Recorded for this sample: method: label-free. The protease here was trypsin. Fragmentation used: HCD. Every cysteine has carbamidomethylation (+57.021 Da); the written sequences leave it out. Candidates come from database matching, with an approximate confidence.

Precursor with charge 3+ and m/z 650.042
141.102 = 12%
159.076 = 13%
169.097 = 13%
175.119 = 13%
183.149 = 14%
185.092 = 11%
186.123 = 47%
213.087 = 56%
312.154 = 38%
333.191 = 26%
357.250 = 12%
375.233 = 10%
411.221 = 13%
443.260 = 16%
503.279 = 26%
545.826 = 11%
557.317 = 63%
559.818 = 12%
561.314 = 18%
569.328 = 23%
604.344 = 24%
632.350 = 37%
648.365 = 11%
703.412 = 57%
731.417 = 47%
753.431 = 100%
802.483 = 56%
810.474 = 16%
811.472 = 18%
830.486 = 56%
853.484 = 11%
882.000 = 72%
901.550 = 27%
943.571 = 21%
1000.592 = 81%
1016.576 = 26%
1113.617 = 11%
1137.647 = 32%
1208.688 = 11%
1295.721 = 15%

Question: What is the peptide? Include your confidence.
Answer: GKGSLPLSAHGIVVAWLSR
Confidence: almost certain

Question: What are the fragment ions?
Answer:
159.076  int SA
169.097  b2-NH3+
175.119  y1+
186.123  b2+
375.233  y3+
443.260  b5+
503.279  b11++
559.818  b12++
561.314  y4+
569.328  y10++
632.350  y5+
648.365  y12++
731.417  y6+
753.431  y14++
811.472  b9+
830.486  y7+
853.484  y16++
882.000  y17++
943.571  y8+
1000.592  y9+
1137.647  y10+
1208.688  y11+
1295.721  y12+

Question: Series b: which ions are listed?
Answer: b2, b5, b9, b11 and b12.

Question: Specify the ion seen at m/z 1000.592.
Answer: The signal at m/z 1000.592 corresponds to y9+, namely the last 9 residues (GIVVAWLSR), charge 1+.

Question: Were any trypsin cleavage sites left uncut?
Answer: No cut occurred after K2, so the count is 1.